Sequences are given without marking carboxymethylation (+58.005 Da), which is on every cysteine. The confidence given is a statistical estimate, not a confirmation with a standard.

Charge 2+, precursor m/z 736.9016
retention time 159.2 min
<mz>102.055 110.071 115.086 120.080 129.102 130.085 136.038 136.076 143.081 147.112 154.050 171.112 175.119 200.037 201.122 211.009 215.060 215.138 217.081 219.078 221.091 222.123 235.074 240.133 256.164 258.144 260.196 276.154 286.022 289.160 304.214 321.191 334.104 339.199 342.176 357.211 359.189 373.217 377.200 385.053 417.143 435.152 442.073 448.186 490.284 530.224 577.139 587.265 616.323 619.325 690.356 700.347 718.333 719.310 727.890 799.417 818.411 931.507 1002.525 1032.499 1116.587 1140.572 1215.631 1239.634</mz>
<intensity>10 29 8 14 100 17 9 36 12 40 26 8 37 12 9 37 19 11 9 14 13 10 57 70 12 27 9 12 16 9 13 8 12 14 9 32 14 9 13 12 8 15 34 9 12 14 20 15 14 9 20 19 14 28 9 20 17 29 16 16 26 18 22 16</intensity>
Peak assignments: 147.112 = y1, 276.154 = y2, 377.200 = y3, 490.284 = y4, 619.325 = y5, 690.356 = y6, 818.411 = y7, 931.507 = y8, 1002.525 = y9, 1116.587 = y10, 1215.631 = y11, 258.144 = b2, 357.211 = b3, 129.102 = y1-H2O, 130.085 = y1-NH3, 359.189 = y3-H2O, 240.133 = b2-H2O, 339.199 = b3-H2O, 102.055 = a1, 727.890 = p-H2O++
Proposed peptides:
- EKVNALQAELTEK [almost certain]
Modified residues: none
Elemental formula: C63H109N17O23
Calculated mass: 1471.7882 Da
Intensity explained: 41%
Bond coverage: 11 of 12

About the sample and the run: Species listed for the study: Callithrix jacchus and Mus musculus. The sample: health: normal; time: adult; extract: postsynaptic density fraction. Proteolytic enzyme: trypsin. Instrument = Q Exactive HF-X; fragmentation = HCD.